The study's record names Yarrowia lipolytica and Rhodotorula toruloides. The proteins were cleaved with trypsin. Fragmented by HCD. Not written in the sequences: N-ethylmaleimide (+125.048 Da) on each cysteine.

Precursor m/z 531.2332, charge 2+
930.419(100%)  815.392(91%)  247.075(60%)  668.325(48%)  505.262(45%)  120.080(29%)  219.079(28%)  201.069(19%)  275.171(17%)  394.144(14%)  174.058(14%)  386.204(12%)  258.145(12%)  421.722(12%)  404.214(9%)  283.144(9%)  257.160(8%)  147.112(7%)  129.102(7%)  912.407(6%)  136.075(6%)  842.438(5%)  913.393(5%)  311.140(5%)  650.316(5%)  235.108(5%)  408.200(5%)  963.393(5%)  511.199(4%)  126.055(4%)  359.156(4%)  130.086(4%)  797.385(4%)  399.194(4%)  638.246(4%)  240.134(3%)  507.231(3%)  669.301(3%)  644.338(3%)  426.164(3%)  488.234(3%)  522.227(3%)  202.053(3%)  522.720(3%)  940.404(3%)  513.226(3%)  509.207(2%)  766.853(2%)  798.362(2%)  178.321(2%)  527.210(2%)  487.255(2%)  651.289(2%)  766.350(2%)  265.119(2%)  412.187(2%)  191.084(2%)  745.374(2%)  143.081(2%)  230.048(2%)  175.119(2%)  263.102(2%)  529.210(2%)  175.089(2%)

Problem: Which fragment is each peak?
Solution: immonium F 120.080, y1-H2O 129.102, y1-NH3 130.086, immonium Y 136.075, y1 147.112, a2 219.079, int. DF-CO 235.108, b2 247.075, y2-H2O 257.160, y2-NH3 258.145, int. DF 263.102, int. YT 265.119, y2 275.171, int. FY-CO 283.144, int. FY 311.140, int. TEQ 359.156, y3-H2O 386.204, b3 394.144, y6-H2O^2 399.194, y3 404.214, y6^2 408.200, int. FYT 412.187, int. DFY 426.164, y4-H2O 487.255, y4-NH3 488.234, y4 505.262, precursor-H2O^2 522.227, precursor-NH3^2 522.720, int. DFYT 527.210, y5-H2O 650.316, y5 668.325, y6-H2O 797.385, y6-NH3 798.362, y6 815.392, y7-H2O 912.407, y7-NH3 913.393, y7 930.419

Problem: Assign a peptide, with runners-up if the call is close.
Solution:
- MDFYTEQK (0.99)

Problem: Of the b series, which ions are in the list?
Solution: b2 and b3.